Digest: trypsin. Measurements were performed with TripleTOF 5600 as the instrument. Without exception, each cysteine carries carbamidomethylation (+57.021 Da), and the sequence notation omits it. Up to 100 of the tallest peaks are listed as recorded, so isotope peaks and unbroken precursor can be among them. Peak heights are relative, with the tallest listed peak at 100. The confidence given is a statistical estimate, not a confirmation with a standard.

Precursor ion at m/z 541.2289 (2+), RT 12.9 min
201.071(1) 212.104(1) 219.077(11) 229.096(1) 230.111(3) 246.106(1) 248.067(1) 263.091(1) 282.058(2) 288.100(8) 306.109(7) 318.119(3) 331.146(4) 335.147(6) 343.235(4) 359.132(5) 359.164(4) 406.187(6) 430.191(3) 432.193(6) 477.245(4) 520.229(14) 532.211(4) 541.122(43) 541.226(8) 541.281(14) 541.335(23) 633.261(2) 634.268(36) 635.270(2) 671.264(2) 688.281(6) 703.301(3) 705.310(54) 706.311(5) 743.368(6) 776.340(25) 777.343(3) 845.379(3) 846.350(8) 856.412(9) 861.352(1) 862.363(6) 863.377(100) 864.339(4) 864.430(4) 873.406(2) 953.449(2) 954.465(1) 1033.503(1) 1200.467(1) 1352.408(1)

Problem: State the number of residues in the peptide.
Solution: Peptide length = 10 residues.

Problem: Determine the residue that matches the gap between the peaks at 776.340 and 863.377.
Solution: With a residue mass of 87.032, serine (S) matches the gap of 87.037.

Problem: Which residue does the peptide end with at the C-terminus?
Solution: R = arginine.

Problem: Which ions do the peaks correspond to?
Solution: 335.15 y2+ +CR, 406.19 y3+ +A, 520.23 y4+ +N, 634.27 y5+ +N, 705.31 y6+ +A, 776.34 y7+ +A, 863.38 y8+ +S, 432.19 y8++, 219.08 b2+ +SM, 306.11 b3+ +S, 318.12 y2-NH3+, 688.28 y6-NH3+, 845.38 y8-H2O+, 846.35 y8-NH3+, 201.07 b2-H2O+, 288.10 b3-H2O+, 359.13 b4-H2O+, 541.23 p++, 212.10 internal-SAA-H2O, 230.11 internal-SAA, 635.27 y5+ isotope, 706.31 y6+ isotope, 777.34 y7+ isotope

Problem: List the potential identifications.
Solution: SMSAANNACR
Certainty: 99%
Competing matches: n/a

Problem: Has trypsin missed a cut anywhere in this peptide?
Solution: None.

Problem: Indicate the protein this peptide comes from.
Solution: C-type lectin domain-containing protein (GSONMT00064360001, A0A060W1N4), residues 72 to 81.

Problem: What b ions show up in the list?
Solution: b2 and b3.